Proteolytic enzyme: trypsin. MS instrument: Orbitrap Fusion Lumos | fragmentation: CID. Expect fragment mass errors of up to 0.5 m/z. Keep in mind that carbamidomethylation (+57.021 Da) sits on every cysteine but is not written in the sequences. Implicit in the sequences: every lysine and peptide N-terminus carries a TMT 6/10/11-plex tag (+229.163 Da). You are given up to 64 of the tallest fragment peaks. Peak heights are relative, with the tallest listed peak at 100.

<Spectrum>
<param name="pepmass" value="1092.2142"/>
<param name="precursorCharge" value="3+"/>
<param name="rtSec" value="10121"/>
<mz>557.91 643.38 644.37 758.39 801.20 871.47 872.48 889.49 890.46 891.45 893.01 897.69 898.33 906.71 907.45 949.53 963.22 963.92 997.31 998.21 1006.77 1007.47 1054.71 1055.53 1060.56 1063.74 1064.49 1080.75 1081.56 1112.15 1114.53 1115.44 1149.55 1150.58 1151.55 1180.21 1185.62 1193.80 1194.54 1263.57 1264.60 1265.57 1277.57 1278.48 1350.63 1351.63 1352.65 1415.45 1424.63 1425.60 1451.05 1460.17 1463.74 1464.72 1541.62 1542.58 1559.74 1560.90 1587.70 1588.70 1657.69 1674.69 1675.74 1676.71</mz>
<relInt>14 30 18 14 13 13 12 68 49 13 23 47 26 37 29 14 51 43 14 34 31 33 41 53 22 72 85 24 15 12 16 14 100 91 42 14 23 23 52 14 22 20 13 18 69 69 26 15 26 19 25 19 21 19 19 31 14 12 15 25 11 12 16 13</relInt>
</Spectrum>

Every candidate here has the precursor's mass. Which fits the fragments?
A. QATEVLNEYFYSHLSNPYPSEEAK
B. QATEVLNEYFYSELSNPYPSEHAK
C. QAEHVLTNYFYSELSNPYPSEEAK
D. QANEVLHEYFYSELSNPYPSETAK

Which one? A, QATEVLNEYFYSHLSNPYPSEEAK. Totals of matched b and y ions: 20 for A, 11 for B, 14 for C and 1 for D.

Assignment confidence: 0.99
Marked peaks: 758.39 [b(5)], 801.20 [y(12) 2+], 871.47 [b(6)], 889.49 [y(6)], 890.46 [y(6) isotope], 906.71 [b(13) 2+], 949.53 [y(22) 3+], 963.22 [b(14) 2+], 1006.77 [b(15) 2+], 1054.71 [b(16)-H2O 2+], 1063.74 [b(16) 2+], 1112.15 [b(17) 2+], 1114.53 [b(8)], 1149.55 [y(8)], 1150.58 [y(8) isotope], 1193.80 [b(18) 2+ or y(18)-H2O 2+], 1263.57 [y(9)], 1277.57 [b(9)], 1350.63 [y(10)], 1351.63 [y(10) isotope], 1424.63 [b(10)], 1425.60 [b(10) isotope], 1463.74 [y(11)], 1464.72 [y(11) isotope], 1559.74 [a(11)], 1587.70 [b(11)], 1674.69 [b(12)]